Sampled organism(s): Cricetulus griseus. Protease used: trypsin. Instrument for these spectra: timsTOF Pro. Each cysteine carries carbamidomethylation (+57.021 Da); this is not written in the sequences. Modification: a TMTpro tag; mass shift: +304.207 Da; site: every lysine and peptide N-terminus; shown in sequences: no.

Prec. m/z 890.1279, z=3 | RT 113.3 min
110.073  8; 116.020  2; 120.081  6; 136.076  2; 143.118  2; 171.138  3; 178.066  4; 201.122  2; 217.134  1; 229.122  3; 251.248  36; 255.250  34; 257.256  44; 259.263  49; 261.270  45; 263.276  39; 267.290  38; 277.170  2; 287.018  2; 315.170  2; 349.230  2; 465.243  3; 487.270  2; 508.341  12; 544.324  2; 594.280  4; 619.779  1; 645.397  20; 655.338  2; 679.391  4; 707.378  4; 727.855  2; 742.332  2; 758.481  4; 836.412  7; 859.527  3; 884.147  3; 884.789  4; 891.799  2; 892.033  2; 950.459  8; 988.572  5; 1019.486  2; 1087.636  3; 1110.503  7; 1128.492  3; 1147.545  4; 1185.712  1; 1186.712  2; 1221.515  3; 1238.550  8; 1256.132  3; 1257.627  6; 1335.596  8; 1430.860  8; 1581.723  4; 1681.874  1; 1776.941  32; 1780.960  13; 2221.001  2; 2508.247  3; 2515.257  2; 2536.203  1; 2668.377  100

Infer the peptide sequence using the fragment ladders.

The neutral mass calculated from the precursor m/z 890.1279 and charge 3+ is 2667.362 Da.

y fragments, read from the C-terminus, starting with one water and one proton (19.018):
y2 508.341: +489.323 = a mass that would fit G + K(+304.21)
y3 645.397: +137.056 = H
y4 758.481: +113.084 = L/I
y5 859.527: +101.046 = T
y6 988.572: +129.045 = E
y7 1087.636: +99.064 = V
y8 1186.712: +99.076 = V
Between the last y ion and the whole peptide (MH+): 1481.66 = unidentified residues

Take a proton (1.007) as the start and read the b series from the N-terminus:
b1 465.243: +464.236 = C(+57.02) with the terminal +304.21
b2 594.280: +129.037 = E
b3 707.378: +113.098 = L/I
b4 836.412: +129.034 = E
b5 950.459: +114.047 = N
b6 1110.503: +160.044 = C(+57.02)
b7 1238.550: +128.047 = Q
b8 1335.596: +97.046 = P
b10 1581.723: +246.127 = a mass that would fit F + V

Joining the ladders at b 1335.596 and y 1186.712: 147.07 = F

These singly charged ions give only part of the sequence: CELENCQPFVVETLH<489.323>. Leu and Ile weigh the same, so both are written L.

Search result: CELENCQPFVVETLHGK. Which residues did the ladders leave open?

489.323 Da is GK[TMTpro], whose residues add up to 489.324.
Its calculated mass is 2667.365 Da, and the precursor gives 2667.362.

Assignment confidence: 0.99
Peak labels: {"H immonium": 110.073, "F immonium": 120.081, "b1": 465.243, "y2": 508.341, "y7^2": 544.324, "b2": 594.280, "y3": 645.397, "b3": 707.378, "y4": 758.481, "b4": 836.412, "y5": 859.527, "b5": 950.459, "y6": 988.572, "y7": 1087.636, "b6": 1110.503, "y8": 1186.712, "b7-NH3": 1221.515, "b7": 1238.550, "b8": 1335.596, "b10": 1581.723, "prec": 2668.377}